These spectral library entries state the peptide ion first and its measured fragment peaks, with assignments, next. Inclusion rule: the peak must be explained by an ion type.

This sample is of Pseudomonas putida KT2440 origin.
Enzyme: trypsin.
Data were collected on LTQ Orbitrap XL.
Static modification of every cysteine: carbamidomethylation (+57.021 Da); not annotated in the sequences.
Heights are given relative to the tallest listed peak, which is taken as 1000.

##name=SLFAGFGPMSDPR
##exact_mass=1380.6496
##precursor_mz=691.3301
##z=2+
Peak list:
mz 120.081; abundance 319; assignment immonium F
mz 173.128; abundance 205; assignment a2
mz 175.118; abundance 142; assignment y1
mz 201.123; abundance 207; assignment b2
mz 272.171; abundance 1000; assignment y2
mz 348.193; abundance 91; assignment b3
mz 702.323; abundance 23; assignment y6
mz 759.340; abundance 203; assignment y7
mz 906.413; abundance 25; assignment y8
mz 963.428; abundance 152; assignment y9
mz 1034.470; abundance 132; assignment y10
//
Est. probability: 99%

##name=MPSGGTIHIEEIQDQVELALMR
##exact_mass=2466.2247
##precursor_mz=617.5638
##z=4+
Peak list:
mz 175.119; abundance 188; assignment y1
mz 244.093; abundance 171; assignment int(QD)
mz 306.159; abundance 106; assignment y2
mz 419.242; abundance 139; assignment y3
mz 490.280; abundance 508; assignment y4
mz 576.770; abundance 637; assignment b11(2+)
mz 603.365; abundance 590; assignment y5
mz 633.311; abundance 175; assignment b12(2+)
mz 697.342; abundance 193; assignment b13(2+)
mz 732.407; abundance 1000; assignment y6
mz 754.854; abundance 124; assignment b14(2+)
mz 818.885; abundance 71; assignment b15(2+)
mz 831.473; abundance 342; assignment y7
mz 1265.610; abundance 30; assignment b12
//
Est. probability: 99%

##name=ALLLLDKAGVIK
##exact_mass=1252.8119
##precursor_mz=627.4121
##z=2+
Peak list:
mz 129.102; abundance 305; assignment y1-H2O
mz 130.086; abundance 52; assignment y1-NH3
mz 147.112; abundance 386; assignment y1
mz 157.133; abundance 616; assignment a2
mz 185.128; abundance 1000; assignment b2
mz 199.179; abundance 109; assignment int(LL-CO)
mz 227.175; abundance 55; assignment int(LL)
mz 260.195; abundance 50; assignment y2
mz 298.212; abundance 979; assignment b3
mz 411.296; abundance 237; assignment b4
mz 478.811; abundance 296; assignment y9(2+)
mz 535.350; abundance 546; assignment y10(2+)
mz 615.414; abundance 170; assignment y6
mz 730.445; abundance 457; assignment y7
mz 843.526; abundance 815; assignment y8
mz 956.609; abundance 441; assignment y9
mz 1069.698; abundance 209; assignment y10
//
Est. probability: 99%

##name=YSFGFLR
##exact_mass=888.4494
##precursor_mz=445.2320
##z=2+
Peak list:
mz 86.097; abundance 198; assignment immonium L/I
mz 120.081; abundance 385; assignment immonium F
mz 136.075; abundance 1000; assignment immonium Y
mz 175.118; abundance 91; assignment y1
mz 223.108; abundance 276; assignment a2
mz 251.102; abundance 84; assignment b2
mz 492.292; abundance 239; assignment y4
mz 639.358; abundance 309; assignment y5
mz 726.391; abundance 243; assignment y6
//
Est. probability: 99%